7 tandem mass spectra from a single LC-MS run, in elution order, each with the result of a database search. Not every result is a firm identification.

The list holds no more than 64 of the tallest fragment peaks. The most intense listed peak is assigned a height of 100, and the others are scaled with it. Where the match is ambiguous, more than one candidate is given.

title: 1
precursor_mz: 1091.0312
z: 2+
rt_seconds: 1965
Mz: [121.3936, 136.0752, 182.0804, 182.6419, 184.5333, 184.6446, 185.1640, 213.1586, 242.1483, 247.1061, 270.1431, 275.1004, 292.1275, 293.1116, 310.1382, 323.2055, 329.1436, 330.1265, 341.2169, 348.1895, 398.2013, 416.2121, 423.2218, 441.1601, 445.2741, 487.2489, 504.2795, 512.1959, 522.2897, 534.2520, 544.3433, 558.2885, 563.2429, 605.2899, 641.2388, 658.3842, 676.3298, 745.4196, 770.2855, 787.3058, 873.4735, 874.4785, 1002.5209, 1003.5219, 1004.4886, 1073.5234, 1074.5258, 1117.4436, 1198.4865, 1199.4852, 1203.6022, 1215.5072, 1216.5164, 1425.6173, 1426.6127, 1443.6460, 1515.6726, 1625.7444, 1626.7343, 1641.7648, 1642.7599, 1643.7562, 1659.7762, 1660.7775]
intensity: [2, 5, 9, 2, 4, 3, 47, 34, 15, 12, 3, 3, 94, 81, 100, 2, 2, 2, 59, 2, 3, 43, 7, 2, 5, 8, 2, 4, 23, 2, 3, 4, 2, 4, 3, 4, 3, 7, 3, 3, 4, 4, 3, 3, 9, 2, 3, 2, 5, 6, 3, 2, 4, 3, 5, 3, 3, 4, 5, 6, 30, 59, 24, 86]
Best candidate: AYKRQAEEAEEQSNVNLAK via the M+3 peak, probability 0.70; or AYKRQ(+0.98)AEEAEEQSNVNLAK via the M+2 peak, probability 0.10
The extra dalton could be deamidation or an isotope peak.
Precursor neutral mass: 2180.048 Da (M+3 peak)
Fragment annotation for the leading candidate:
ion	m/z
Y immonium	136.0752
y4+	445.2741
y5+	544.3433
y6+	658.3842
y7+	745.4196
y8+	873.4735
y8+ M+1	874.4785
y9+	1002.5209
y9+ M+1	1003.5219
y13-NH3+	1443.6460
y15-H2O+	1641.7648
y15-NH3+	1642.7599
y15-NH3+ M+1	1643.7562
y15+	1659.7762
y15+ M+1	1660.7775

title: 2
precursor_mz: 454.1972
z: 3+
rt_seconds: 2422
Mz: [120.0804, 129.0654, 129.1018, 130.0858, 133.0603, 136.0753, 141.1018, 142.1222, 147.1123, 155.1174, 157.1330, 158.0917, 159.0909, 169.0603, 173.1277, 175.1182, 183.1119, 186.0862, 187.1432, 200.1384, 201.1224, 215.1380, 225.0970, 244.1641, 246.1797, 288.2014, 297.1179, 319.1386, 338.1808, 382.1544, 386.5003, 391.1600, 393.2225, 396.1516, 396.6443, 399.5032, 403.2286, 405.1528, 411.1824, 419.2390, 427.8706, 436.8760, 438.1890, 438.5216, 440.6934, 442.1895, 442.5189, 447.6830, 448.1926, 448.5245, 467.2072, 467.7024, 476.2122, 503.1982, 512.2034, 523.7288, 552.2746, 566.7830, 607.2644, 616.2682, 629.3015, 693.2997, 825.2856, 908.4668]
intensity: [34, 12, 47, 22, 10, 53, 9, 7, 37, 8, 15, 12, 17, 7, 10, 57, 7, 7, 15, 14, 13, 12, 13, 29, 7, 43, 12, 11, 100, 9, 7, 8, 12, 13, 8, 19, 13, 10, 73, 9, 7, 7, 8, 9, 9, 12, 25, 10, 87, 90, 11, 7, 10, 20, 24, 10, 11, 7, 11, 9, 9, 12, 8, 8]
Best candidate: EGQALASNVDYR + a calcium ion in place of two protons (+37.947 Da) (site open), probability 0.40
Precursor neutral mass: 1359.570 Da
Fragment annotation:
ion	m/z
Y immonium	136.0753
y1-NH3+	158.0917
b2-H2O+	169.0603
y1+	175.1182
b3-H2O+	297.1179
y2+	338.1808
y6++	396.1516
y11+++	411.1824
precursor-H2O+++	448.1926
precursor-NH3+++	448.5245
y9++	523.7288
b6-H2O+	552.2746
y11-H2O++	607.2644
y11++	616.2682

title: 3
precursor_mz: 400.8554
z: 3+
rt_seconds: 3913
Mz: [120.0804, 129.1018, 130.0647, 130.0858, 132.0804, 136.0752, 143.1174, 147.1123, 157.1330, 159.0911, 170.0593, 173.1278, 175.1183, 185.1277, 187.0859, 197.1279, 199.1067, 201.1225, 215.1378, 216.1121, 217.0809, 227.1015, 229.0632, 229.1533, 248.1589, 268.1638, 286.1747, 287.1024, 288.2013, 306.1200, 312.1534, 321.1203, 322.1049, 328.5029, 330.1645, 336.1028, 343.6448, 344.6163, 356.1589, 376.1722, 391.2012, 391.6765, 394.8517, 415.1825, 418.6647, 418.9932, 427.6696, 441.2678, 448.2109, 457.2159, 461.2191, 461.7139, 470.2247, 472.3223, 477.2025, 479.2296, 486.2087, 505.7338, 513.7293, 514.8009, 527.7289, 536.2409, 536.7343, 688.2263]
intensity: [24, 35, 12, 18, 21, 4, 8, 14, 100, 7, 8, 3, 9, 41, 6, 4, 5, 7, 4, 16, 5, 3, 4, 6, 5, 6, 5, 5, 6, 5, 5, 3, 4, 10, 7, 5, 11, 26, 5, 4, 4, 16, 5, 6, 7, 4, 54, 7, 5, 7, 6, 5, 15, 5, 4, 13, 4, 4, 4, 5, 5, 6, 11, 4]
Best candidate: none found
Precursor neutral mass: 1199.544 Da

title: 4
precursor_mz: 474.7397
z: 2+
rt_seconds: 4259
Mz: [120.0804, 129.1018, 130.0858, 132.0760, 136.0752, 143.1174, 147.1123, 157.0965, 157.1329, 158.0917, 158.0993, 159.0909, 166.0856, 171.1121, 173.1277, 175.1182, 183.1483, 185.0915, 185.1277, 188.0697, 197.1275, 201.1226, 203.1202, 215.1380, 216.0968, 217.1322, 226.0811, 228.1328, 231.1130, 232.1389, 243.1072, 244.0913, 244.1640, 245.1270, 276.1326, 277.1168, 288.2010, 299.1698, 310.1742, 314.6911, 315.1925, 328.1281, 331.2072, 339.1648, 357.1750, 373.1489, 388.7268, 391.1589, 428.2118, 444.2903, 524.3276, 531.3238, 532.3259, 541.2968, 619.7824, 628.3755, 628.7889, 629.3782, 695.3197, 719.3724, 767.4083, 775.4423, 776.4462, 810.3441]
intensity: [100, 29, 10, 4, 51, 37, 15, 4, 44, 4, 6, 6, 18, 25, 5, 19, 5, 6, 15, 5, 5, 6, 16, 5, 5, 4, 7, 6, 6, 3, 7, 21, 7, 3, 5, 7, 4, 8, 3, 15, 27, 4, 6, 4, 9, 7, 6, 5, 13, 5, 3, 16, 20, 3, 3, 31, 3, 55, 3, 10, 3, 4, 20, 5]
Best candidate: ALNEINQF, probability 0.80
Precursor neutral mass: 947.465 Da
Fragment annotation:
ion	m/z
F immonium	120.0804
a2+	157.1329
y1+	166.0856
b2+	185.1277
y2-H2O+	276.1326
y2-NH3+	277.1168
b3+	299.1698
internal LNE-H2O	339.1648
internal LNE	357.1750
y3-NH3+	391.1589
b4+	428.2118
b5+	541.2968

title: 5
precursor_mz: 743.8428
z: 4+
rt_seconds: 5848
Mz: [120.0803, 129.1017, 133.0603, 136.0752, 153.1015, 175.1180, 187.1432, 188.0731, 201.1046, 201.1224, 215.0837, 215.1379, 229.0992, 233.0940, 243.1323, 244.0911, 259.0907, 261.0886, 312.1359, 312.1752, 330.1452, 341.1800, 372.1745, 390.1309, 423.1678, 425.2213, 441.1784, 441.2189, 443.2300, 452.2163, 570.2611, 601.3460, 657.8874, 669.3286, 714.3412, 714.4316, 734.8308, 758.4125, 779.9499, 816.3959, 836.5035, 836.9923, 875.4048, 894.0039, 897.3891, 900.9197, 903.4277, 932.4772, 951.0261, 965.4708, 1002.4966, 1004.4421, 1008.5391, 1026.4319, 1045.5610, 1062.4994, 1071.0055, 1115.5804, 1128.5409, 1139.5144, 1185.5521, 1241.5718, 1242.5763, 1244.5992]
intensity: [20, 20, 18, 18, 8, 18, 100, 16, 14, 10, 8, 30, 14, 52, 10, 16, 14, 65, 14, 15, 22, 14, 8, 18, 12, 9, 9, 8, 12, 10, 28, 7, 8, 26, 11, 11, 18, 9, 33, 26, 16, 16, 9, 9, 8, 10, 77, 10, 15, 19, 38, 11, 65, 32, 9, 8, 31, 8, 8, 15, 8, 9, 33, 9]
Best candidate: MEEPMTIPDKPNSEEEIVSFVEEHR, probability 0.99
Monoisotopic mass: 2971.3579 Da; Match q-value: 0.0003; Precursor neutral mass: 2971.342 Da
Fragment annotation:
ion	m/z
F immonium	120.0803
y1+	175.1180
a2+	233.0940
b2+	261.0886
internal PMT-H2O	312.1359
y2+	312.1752
internal PMT	330.1452
internal PDK	341.1800
internal EEI	372.1745
b3+	390.1309
y3+	441.2189
internal PMTI	443.2300
y7++	452.2163
y4+	570.2611
y5+	669.3286
y18+++	714.3412
y6+	816.3959
y15++	900.9197
y7+	903.4277
y8+	1002.4966
b9-H2O+	1026.4319
y18-NH3++	1062.4994
y18++	1071.0055
y9+	1115.5804

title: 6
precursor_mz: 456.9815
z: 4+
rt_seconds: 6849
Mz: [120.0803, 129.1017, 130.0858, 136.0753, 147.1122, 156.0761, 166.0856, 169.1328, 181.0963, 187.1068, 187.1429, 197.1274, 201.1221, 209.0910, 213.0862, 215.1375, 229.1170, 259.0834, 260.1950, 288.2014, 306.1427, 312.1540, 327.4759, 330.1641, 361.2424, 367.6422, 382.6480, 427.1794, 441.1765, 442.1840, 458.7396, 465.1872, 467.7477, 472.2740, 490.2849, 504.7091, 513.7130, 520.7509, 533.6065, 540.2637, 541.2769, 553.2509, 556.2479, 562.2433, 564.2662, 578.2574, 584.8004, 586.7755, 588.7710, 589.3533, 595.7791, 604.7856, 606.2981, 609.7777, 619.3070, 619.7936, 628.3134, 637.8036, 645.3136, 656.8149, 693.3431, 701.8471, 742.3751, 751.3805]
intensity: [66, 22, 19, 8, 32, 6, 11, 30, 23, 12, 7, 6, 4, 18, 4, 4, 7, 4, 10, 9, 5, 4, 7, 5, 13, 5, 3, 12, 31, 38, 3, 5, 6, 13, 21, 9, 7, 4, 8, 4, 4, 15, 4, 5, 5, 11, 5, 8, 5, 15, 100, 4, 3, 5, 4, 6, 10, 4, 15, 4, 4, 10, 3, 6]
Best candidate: not identified
Precursor neutral mass: 1823.897 Da

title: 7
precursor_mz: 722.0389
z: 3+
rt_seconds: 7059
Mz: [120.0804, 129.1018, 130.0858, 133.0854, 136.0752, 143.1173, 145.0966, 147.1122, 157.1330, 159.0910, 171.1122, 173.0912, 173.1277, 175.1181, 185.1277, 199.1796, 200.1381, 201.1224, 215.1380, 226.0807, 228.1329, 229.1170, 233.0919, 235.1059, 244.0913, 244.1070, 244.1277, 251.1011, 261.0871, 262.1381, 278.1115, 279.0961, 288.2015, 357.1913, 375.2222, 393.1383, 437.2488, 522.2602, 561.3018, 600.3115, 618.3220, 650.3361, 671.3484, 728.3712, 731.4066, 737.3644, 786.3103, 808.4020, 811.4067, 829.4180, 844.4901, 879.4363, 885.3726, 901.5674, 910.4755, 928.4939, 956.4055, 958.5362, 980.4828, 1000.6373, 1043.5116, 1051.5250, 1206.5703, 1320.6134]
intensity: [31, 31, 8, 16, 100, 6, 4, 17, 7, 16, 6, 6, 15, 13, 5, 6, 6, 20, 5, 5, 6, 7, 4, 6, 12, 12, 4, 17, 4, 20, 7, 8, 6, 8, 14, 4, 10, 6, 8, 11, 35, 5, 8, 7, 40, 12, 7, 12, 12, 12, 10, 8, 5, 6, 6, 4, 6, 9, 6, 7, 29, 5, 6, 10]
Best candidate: SLVHYAGTVDYNIIGWLDK, probability 0.99
Monoisotopic mass: 2163.1001 Da; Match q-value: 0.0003; Precursor neutral mass: 2163.095 Da
Fragment annotation:
ion	m/z
y1-H2O+	129.1018
y1-NH3+	130.0858
Y immonium	136.0752
internal IG-CO	143.1173
y1+	147.1122
W immonium	159.0910
internal IG	171.1122
a2+	173.1277
internal NI-CO	200.1381
b2+	201.1224
internal NI	228.1329
internal LD	229.1170
internal YA	235.1059
internal GW	244.1070
y2-H2O+	244.1277
internal DY-CO	251.1011
y2+	262.1381
internal YN	278.1115
internal DY	279.0961
internal IGW	357.1913
y3+	375.2222
internal DYN	393.1383
b4+	437.2488
b10++	522.2602
y4+	561.3018
b5+	600.3115
y5+	618.3220
b6+	671.3484
b7+	728.3712
y6+	731.4066
b8-H2O+	811.4067
b8+	829.4180
y7+	844.4901
b9-H2O+	910.4755
b9+	928.4939
y8+	958.5362
b10+	1043.5116
b11+	1206.5703
b12+	1320.6134

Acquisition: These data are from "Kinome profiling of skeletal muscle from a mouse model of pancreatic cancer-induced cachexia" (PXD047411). Sampled organism(s): Mus musculus. Sample conditions: strain: C57BL/6J; material: quadriceps muscle; extract: multiplexed kinase inhibitor bead enrichment. Digestion enzyme: trypsin. Acquisition: HCD on Q Exactive HF.